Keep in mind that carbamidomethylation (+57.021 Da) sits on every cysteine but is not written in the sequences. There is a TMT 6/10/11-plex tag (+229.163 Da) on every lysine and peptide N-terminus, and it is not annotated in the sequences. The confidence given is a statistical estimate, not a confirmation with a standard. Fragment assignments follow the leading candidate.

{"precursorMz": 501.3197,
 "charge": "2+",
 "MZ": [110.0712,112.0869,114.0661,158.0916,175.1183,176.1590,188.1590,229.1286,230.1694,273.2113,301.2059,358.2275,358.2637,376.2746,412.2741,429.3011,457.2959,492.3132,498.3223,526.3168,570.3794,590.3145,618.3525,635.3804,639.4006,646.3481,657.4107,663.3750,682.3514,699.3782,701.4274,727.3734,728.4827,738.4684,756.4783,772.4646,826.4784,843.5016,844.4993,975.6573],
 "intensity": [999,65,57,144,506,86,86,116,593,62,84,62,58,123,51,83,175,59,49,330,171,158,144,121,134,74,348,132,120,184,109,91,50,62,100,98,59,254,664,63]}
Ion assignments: 175.1183 -> y1+; 701.4274 -> y7+; 301.2059 -> b1+; 358.2275 -> b2+; 457.2959 -> b3+; 570.3794 -> b4+; 657.4107 -> b5+; 756.4783 -> b6+; 158.0916 -> y1-NH3+; 229.1286 -> y2-NH3+; 639.4006 -> b5-H2O+; 738.4684 -> b6-H2O+; 273.2113 -> a1+; 429.3011 -> a3+; 728.4827 -> a6+; 492.3132 -> precursor-H2O++; 112.0869 -> R-NH3 immonium; 230.1694 -> cleaved tag
Ranking: {"AGVLSVAR": "near certain"}
Mods: only the fixed ones
Error: +1.6 ppm
Source protein: RNA transcription, translation and transport factor protein (NEMVEDRAFT_v1g99348, A7RZT2)

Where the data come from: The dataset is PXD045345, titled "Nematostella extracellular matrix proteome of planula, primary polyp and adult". Species sampled: Nematostella vectensis. Sample conditions: material: decellularized mesoglea (extracellular matrix). Protease: trypsin. The mass spectrometer used for acquisition was Q Exactive.